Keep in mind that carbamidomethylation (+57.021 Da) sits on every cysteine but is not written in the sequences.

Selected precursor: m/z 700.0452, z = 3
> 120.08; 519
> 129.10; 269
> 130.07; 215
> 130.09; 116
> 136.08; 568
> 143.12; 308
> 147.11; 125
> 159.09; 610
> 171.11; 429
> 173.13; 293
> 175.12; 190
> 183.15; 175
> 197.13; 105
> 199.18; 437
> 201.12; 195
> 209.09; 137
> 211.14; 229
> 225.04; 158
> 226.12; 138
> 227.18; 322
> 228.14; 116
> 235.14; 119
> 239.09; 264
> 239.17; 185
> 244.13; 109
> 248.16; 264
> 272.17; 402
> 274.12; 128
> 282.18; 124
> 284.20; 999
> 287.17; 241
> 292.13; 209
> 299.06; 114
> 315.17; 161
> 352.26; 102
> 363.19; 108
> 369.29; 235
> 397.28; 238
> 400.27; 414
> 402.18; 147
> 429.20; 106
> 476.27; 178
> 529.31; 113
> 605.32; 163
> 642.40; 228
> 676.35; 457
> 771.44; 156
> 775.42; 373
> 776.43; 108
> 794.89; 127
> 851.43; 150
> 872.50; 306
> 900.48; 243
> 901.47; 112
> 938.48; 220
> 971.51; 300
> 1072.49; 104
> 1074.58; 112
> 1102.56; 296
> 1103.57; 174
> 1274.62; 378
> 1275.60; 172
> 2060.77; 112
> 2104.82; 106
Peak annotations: 175.12: y1 | 272.17: y2 | 400.27: y3 | 529.31: y4 | 642.40: y5 | 771.44: y6 | 900.48: y7 | 971.51: y8 | 1102.56: y9 | 1274.62: y11 | 794.89: y15 2+ | 851.43: y16 2+ | 171.11: b2 | 284.20: b3 | 397.28: b4 | 143.12: a2 | 369.29: a4 | 228.14: int GLG | 315.17: int LGSG
First choice: IGIILGSGLGDMAEEIEKPR, probability 99%
Elemental formula: C91H156N24O30S
Calculated monoisotopic mass: 2097.1140 Da
Error: -0.1 ppm
Stretches of unproven order: I1-G2, G6-L9, G10-D11

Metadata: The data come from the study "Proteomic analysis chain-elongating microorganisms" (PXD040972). Conditions of this sample: organism: Clostridium kluyveri-dominated enrichment culture; material: cell pellet; medium: mineral medium. Proteolytic enzyme: trypsin. Setup: Q Exactive, HCD.